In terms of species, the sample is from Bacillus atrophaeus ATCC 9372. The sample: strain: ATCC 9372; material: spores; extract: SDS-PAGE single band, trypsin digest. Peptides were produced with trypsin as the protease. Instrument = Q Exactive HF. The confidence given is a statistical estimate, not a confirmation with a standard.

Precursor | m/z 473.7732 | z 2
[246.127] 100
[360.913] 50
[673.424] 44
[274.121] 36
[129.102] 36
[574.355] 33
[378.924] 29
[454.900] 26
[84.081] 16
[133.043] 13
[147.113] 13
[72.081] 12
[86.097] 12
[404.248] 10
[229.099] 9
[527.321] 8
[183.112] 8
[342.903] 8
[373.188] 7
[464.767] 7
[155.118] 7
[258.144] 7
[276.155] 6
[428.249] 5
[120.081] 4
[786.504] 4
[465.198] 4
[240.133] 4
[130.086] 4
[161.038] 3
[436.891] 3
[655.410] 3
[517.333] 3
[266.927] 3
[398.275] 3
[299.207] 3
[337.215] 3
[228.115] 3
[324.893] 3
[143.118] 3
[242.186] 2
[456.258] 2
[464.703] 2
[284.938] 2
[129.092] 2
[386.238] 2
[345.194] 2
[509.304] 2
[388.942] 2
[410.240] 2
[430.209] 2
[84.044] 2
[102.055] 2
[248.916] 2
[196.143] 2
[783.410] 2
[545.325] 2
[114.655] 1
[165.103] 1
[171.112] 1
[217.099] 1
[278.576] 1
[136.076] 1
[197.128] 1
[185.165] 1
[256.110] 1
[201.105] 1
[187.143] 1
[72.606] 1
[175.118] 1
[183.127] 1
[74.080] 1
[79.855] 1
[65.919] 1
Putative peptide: C(+57.02)LVGLKEK - 99%
PTMs: carbamidomethylation on C1
Molecular formula: C41H75N11O12S
Intensity explained: 65%
From protein: Processing protease (BATR1942_06235, A0ABM5LWW2)
Taxon: Bacillus atrophaeus
Stretches of unproven order: none
Identified fragments:
mz,ion
147.113,y(1)
276.155,y(2)
404.248,y(3)
517.333,y(4)
574.355,y(5)
673.424,y(6)
337.215,y(6)^2
786.504,y(7)
274.121,b(2)
373.188,b(3)
430.209,b(4)
129.102,y(1)-18
130.086,y(1)-17
258.144,y(2)-18
386.238,y(3)-18
655.410,y(6)-18
256.110,b(2)-18
783.410,b(7)-17
133.043,a(1)
246.127,a(2)
345.194,a(3)
464.767,precursor-18^2
143.118,GL-28 internal
171.112,GL internal
242.186,LK internal
299.207,GLK internal
398.275,VGLK internal
428.249,GLKE internal
72.081,imm(V)
84.044,imm(E-18)
84.081,imm(K-17)
86.097,imm(L/I)
102.055,imm(E)